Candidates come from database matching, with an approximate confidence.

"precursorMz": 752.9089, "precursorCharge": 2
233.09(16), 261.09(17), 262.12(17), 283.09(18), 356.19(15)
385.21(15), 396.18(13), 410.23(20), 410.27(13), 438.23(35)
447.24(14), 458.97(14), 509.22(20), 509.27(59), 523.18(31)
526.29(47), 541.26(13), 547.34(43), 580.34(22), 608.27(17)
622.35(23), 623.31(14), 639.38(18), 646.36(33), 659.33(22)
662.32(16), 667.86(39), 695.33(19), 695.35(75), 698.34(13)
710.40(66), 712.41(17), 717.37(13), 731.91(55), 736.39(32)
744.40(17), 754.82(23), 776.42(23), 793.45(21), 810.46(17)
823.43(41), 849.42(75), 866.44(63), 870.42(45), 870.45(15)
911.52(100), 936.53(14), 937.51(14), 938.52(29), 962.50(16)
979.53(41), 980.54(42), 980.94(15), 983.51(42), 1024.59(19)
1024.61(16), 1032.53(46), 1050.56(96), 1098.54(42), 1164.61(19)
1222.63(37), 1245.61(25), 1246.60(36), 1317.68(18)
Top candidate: GILGNAIK[Carbamyl]WNFTK
Reliability: good, 90%
Lower-ranked matches: nothing close
Modified residues: carbamylation on K8
Molecular formula: C70H109N19O18
Calculated monoisotopic mass: 1503.8198 Da
Error: -11.0 ppm
Share of listed intensity explained: 37%
Cleavages seen: 7 of 12
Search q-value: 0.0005
Observed mass: 1503.803 Da
Fragment ions: 438.23 (b5-17); 509.27 (y4); 526.29 (b6); 622.35 (b7-17); 639.38 (b7); 667.86 (y11^2); 695.35 (y5); 744.40 (precursor-17^2); 793.45 (b8-17); 849.42 (y6-17); 866.44 (y6); 962.50 (y7-17); 979.53 (y7); 980.54 (y7 isotope); 1050.56 (y8); 1164.61 (y9); 1317.68 (y11-17)

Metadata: Sample details: organism: Macaca fascicularis; material: sperm. Cleavage enzyme: trypsin. The instrument in this experiment was timsTOF Pro.